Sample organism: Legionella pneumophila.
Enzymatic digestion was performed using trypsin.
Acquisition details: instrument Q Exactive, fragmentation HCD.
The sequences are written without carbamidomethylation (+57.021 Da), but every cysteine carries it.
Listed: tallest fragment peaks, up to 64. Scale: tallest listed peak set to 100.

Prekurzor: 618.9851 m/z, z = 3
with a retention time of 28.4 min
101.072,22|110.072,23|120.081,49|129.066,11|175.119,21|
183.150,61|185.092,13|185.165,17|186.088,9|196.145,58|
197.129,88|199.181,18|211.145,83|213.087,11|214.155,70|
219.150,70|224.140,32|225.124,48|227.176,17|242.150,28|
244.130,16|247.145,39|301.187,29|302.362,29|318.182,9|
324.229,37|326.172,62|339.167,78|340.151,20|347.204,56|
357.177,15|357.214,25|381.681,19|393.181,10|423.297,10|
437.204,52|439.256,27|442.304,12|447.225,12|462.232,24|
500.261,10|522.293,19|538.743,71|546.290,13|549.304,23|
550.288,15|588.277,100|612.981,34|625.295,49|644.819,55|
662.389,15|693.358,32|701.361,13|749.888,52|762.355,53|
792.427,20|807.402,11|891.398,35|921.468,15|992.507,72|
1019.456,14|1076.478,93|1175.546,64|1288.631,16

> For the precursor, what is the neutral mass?
Neutral mass = 3 × (m/z − 1.00728) = 1853.933 Da.

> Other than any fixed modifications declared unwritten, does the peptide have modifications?
No modification to report.

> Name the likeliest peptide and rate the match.
QLDPLIVGQEHYDTAR
Confidence: 99%

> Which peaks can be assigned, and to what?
[(101.072, "a1"), (110.072, "imm(H)"), (175.119, "y1"), (183.150, "internal-PL-CO"), (185.092, "internal-DP-CO"), (186.088, "internal-GQ"), (199.181, "internal-LI-CO"), (211.145, "internal-PL"), (213.087, "internal-DP"), (214.155, "a2"), (224.140, "b2-H2O"), (225.124, "b2-NH3"), (227.176, "internal-LI"), (242.150, "b2"), (324.229, "internal-PLI"), (326.172, "internal-LDP"), (339.167, "b3-H2O"), (340.151, "b3-NH3"), (347.204, "y3"), (357.177, "b3"), (381.681, "y6^2+"), (423.297, "internal-PLIV"), (437.204, "b4-NH3"), (439.256, "internal-LDPL"), (462.232, "y4"), (500.261, "y13^3+"), (538.743, "y9^2+"), (549.304, "b5-H2O"), (550.288, "b5-NH3"), (588.277, "y10^2+"), (612.981, "precursor-H2O^3+"), (625.295, "y5"), (644.819, "y11^2+"), (662.389, "b6-H2O"), (701.361, "y12^2+"), (749.888, "y13^2+"), (762.355, "y6"), (807.402, "y14^2+"), (891.398, "y7"), (1019.456, "y8"), (1076.478, "y9"), (1175.546, "y10"), (1288.631, "y11")]